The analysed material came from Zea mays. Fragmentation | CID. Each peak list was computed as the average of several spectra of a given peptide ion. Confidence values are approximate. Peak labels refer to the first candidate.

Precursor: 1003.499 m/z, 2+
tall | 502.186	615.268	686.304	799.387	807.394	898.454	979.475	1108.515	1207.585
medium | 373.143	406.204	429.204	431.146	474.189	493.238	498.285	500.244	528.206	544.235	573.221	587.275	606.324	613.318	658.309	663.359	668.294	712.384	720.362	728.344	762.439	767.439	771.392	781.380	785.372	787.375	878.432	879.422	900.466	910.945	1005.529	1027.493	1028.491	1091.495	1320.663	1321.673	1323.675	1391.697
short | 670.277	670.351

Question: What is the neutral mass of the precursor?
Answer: 2004.983 Da [(m/z − 1.00728) × 2].

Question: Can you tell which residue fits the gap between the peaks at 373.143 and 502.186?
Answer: Observed difference: 129.043. Matching residue: glutamate (E). Residue mass: 129.043.

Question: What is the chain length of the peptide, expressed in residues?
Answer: It contains 18 residues.

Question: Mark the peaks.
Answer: {"y3": 406.20, "y4": 493.24, "y5": 606.32, "y6": 720.36, "y7": 807.39, "y8": 878.43, "y9": 979.48, "y10": 1108.52, "y11": 1207.59, "y12": 1320.66, "y13": 1391.70, "b3": 373.14, "b4": 502.19, "b5": 615.27, "b6": 686.30, "b7": 799.39, "b8": 898.45, "b9": 1027.49, "y10-17": 1091.50, "b6-18": 668.29, "b7-18": 781.38, "a4": 474.19, "a5": 587.28, "a6": 658.31, "a7": 771.39, "WEL internal": 429.20, "DWE internal": 431.15, "WELA internal": 500.24, "DWEL internal": 544.24, "y8 13C": 879.42, "b9 13C": 1028.49, "y12 13C": 1321.67}

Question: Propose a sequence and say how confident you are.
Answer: ADWELALVETASNLSMQK (confidence 99%)